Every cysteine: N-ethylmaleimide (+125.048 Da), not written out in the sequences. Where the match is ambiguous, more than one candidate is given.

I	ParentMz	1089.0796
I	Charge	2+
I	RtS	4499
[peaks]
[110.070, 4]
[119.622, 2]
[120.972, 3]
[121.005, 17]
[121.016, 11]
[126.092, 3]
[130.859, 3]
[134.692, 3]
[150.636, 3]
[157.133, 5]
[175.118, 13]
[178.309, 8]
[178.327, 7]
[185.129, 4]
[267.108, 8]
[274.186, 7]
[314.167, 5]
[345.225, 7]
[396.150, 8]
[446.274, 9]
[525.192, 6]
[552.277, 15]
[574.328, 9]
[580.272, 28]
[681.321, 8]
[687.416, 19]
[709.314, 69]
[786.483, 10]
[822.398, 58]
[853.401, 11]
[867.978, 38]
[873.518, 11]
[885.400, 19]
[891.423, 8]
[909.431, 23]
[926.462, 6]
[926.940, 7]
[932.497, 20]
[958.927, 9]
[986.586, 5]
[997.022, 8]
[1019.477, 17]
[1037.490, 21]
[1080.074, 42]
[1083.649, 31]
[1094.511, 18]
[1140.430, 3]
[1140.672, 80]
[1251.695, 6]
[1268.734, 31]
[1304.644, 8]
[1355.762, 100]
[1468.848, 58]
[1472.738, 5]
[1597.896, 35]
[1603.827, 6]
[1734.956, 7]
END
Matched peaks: y(1) = 175.118, y(2) = 274.186, y(3) = 345.225, y(4) = 446.274, y(5) = 574.328, y(6) = 687.416, y(7) = 786.483, y(8) = 873.518, y(9) = 986.586, y(10) = 1083.649, y(11) = 1140.672, y(12) = 1268.734, y(13) = 1355.762, y(14) = 1468.848, y(15) = 1597.896, y(16) = 1734.956, y(16)(2+) = 867.978, y(17)(2+) = 932.497, y(18)(2+) = 997.022, b(2) = 185.129, b(3) = 314.167, b(5) = 580.272, b(6) = 709.314, b(7) = 822.398, b(8) = 909.431, b(9) = 1037.490, b(10) = 1094.511, b(12) = 1304.644, b(15) = 1603.827, y(12)-NH3 = 1251.695, b(8)-H2O = 891.423, b(9)-H2O = 1019.477, b(14)-H2O = 1472.738, a(2) = 157.133, a(5) = 552.277, a(6) = 681.321, p-H2O(2+) = 1080.074, EH internal = 267.108, EEH internal = 396.150, EEHE internal = 525.192, imm(H) = 110.070
Interpretation: ALEEHEISQGPLSVLQTAVR 99%
Modifications: none
Explained intensity: 88%
Bond coverage: 18 of 19
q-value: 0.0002
Protein match: Small nuclear ribonucleoprotein Sm D2 (FGENESH: predicted gene_2.609, A0A061BHK0)
Precursor neutral mass: 2176.145 Da
Order taken from the database: A1-L2

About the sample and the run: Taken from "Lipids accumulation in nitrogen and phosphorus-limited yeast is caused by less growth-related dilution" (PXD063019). The study covers Yarrowia lipolytica and Rhodotorula toruloides. Experimental condition: strain: IFO0880; material: cells; method: label-free data-dependent acquisition, Orbitrap Fusion Lumos. The enzyme used for digestion was trypsin. The spectra were recorded with HCD fragmentation.